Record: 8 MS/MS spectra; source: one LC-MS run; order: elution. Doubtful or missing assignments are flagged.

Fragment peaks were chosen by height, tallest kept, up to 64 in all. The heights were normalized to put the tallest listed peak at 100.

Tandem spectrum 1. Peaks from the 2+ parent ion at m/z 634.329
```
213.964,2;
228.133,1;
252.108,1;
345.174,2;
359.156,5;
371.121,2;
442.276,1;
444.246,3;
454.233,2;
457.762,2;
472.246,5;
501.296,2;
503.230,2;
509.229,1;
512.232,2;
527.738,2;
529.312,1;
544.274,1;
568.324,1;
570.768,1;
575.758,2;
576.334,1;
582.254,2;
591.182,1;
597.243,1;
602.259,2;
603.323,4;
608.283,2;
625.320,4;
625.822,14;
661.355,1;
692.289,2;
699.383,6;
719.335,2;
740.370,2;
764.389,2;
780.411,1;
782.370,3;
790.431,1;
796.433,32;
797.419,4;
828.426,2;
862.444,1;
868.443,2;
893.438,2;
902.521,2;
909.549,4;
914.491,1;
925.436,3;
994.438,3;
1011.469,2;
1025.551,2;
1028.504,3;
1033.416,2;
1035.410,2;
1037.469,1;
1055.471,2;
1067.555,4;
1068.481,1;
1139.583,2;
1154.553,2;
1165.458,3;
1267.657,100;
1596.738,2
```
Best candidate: unknown

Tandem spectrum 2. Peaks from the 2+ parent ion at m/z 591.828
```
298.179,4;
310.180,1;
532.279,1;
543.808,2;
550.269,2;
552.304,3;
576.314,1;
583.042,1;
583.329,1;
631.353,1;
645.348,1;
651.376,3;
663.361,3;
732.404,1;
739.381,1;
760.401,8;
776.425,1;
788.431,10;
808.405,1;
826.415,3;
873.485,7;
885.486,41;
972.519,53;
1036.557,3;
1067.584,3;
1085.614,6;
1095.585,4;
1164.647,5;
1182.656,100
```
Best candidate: unknown

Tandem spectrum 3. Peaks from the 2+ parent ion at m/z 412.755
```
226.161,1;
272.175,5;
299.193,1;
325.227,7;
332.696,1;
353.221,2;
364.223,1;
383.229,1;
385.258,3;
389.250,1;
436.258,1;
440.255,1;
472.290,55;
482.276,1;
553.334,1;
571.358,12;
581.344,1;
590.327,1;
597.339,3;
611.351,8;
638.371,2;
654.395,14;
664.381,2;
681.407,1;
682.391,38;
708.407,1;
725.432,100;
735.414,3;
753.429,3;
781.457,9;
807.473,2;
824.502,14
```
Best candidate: no reliable match

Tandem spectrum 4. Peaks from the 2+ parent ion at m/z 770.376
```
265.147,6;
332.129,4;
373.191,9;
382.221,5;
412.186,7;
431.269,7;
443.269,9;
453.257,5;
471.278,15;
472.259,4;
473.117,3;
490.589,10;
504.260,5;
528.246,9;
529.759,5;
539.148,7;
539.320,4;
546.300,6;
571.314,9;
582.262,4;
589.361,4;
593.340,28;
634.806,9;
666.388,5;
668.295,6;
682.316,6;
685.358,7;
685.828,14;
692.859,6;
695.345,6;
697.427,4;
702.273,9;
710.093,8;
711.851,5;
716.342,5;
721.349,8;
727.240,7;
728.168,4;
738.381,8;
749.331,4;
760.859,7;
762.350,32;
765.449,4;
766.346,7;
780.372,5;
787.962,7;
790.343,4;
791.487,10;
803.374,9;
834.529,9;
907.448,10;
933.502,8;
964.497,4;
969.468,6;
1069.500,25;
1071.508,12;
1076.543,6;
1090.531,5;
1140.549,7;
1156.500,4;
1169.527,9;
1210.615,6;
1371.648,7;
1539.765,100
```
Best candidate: not identified

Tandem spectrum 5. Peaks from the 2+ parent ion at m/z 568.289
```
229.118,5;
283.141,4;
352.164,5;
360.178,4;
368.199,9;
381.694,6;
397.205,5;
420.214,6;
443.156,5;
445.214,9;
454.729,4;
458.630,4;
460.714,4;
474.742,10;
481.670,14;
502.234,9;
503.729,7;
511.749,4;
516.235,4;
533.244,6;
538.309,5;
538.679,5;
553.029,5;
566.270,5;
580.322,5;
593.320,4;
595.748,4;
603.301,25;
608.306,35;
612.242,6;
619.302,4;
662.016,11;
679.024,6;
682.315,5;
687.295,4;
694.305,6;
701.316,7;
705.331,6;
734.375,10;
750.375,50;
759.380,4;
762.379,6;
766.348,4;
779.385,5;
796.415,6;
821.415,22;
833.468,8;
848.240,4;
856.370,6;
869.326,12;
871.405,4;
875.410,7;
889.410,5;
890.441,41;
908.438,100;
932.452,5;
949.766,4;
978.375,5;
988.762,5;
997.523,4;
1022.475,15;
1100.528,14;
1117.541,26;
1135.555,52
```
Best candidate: LNSAFNQWR
Match confidence: fairly confident
Explained peaks: y4 = 603.301 | y5 = 750.375 | y6 = 821.415 | y7 = 908.438 | y7^2+ = 454.729 | y8 = 1022.475 | y8^2+ = 511.749 | y7-H2O = 890.441 | b4-H2O = 368.199 | b5-NH3 = 516.235

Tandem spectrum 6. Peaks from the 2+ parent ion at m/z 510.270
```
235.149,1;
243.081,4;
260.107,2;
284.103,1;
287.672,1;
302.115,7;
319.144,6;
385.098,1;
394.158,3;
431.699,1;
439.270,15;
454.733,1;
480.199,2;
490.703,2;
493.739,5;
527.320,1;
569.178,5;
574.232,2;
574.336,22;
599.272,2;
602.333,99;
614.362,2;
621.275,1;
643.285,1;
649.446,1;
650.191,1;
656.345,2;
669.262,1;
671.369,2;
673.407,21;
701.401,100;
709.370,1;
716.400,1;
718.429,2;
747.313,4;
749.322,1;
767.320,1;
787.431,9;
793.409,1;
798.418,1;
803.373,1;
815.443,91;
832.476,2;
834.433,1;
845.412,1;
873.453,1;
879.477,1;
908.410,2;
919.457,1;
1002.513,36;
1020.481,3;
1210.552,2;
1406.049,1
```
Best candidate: unassigned

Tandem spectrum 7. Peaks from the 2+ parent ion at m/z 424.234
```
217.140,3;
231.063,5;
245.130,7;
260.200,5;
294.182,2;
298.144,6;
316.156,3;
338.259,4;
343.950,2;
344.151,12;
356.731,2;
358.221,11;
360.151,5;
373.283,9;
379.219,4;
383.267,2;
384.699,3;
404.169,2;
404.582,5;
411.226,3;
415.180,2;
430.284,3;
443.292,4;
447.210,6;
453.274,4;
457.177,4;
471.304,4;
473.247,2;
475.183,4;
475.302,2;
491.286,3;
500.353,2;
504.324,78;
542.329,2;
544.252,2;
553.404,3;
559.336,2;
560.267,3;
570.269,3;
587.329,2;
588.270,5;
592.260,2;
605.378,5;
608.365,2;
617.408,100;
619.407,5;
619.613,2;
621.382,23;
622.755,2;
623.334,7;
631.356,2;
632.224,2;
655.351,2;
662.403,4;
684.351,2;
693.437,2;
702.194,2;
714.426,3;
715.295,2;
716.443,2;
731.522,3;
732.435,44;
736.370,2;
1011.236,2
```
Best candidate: unidentified

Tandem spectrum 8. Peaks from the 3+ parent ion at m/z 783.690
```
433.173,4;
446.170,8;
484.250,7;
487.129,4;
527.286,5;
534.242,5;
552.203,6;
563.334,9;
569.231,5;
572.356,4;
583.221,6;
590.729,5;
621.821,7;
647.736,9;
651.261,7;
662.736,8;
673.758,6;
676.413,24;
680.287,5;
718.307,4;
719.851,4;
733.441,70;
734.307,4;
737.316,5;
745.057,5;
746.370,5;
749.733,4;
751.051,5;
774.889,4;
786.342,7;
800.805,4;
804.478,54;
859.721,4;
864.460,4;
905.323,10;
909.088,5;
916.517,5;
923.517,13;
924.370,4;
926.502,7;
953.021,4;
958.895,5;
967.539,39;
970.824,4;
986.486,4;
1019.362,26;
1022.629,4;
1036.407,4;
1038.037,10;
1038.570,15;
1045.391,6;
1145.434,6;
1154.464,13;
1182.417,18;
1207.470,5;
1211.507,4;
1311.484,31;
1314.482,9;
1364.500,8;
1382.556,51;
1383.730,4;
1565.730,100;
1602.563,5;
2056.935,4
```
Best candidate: not identified

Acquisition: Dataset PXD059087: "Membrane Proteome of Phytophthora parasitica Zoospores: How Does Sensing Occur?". Biological source: Phytophthora nicotianae. Cleaved with trypsin. What were the spectra measured on? timsTOF Pro.